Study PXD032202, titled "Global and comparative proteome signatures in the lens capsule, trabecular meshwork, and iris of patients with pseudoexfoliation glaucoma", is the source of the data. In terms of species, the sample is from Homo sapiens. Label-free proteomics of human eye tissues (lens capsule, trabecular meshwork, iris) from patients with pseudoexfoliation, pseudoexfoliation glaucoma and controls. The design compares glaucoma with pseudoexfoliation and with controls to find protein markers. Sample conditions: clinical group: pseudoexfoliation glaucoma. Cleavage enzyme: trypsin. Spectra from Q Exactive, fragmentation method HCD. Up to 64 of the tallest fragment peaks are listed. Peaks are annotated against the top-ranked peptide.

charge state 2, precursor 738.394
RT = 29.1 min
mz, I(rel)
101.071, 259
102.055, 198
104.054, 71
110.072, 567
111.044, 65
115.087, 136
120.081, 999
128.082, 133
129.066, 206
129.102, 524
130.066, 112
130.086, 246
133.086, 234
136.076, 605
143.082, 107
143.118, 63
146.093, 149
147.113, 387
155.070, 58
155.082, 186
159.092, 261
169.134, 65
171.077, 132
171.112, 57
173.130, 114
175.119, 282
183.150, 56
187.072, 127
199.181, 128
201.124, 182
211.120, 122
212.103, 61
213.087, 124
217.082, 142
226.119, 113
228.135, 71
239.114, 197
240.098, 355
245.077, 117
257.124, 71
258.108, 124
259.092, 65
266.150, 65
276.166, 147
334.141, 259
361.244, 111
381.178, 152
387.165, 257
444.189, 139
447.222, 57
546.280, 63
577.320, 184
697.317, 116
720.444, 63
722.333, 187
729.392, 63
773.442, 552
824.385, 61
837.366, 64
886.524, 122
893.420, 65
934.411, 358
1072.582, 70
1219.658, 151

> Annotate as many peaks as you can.
120.081 -> imm. F, 773.442 -> y7, 129.102 -> y1-18, 147.113 -> y1, 240.098 -> b2-17, 334.141 -> FGE internal, 101.071 -> a1, 387.165 -> b3-17, 130.086 -> y1-17, 102.055 -> imm. E, 239.114 -> b2-18, 577.320 -> y5, 1219.658 -> y11, 444.189 -> b4-17, 886.524 -> y8, 361.244 -> y3, 257.124 -> b2, 1072.582 -> y10, 729.392 -> p-18^2, 447.222 -> FGEL internal

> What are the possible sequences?
QQFGELPVSETLK
Conf.: very high
Other candidates: none in contention

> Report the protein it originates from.
Collagen alpha-6(IV) chain (COL4A6, Q14031), residues 1661 to 1673.

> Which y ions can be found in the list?
y1, y3, y5, y7, y8, y10 and y11.

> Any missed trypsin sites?
Zero.